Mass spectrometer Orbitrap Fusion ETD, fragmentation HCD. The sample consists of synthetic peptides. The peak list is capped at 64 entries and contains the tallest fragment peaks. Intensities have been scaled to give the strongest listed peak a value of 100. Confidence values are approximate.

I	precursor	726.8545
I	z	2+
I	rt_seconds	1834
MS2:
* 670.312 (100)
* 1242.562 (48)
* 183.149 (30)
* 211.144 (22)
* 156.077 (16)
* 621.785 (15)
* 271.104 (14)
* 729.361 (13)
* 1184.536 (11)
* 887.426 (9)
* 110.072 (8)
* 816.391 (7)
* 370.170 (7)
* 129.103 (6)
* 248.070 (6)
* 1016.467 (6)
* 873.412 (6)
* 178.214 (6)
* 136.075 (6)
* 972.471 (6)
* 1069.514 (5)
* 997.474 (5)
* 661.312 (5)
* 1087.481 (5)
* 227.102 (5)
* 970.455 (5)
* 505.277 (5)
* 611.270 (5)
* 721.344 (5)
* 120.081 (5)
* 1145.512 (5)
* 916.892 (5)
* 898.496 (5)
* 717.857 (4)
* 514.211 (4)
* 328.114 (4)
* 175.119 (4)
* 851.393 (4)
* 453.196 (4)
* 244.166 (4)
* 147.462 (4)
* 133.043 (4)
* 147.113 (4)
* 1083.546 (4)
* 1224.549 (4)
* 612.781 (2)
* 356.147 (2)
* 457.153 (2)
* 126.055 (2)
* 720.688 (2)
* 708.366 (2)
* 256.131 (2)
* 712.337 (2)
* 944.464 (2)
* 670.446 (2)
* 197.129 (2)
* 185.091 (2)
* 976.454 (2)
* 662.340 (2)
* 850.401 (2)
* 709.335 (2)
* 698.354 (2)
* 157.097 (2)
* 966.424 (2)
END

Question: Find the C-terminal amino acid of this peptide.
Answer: Histidine (H).

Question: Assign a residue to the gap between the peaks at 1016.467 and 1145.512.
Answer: The two peaks differ by 129.045; this matches glutamate (E), residue mass 129.043.

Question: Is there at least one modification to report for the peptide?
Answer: No, there is none to report.

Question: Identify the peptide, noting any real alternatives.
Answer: LPPEEASPYVVDH
Conf.: 0.99

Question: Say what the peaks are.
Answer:
y1	156.077
y2	271.104
y3	370.170
y6	729.361
y7	816.391
y8	887.426
y9	1016.467
y10	1145.512
y11	1242.562
y11(2+)	621.785
y12(2+)	670.312
b2	211.144
b10	1083.546
y11-H2O	1224.549
y11-H2O(2+)	612.781
y12-H2O(2+)	661.312
a2	183.149
internal-SP-CO	157.097
internal-SP	185.091
internal-PE	227.102
internal-ASP	256.131
internal-PEE	356.147
internal-PPEE	453.196
internal-PEEAS	514.211
internal-PPEEAS	611.270
Imm-H	110.072
Imm-Y	136.075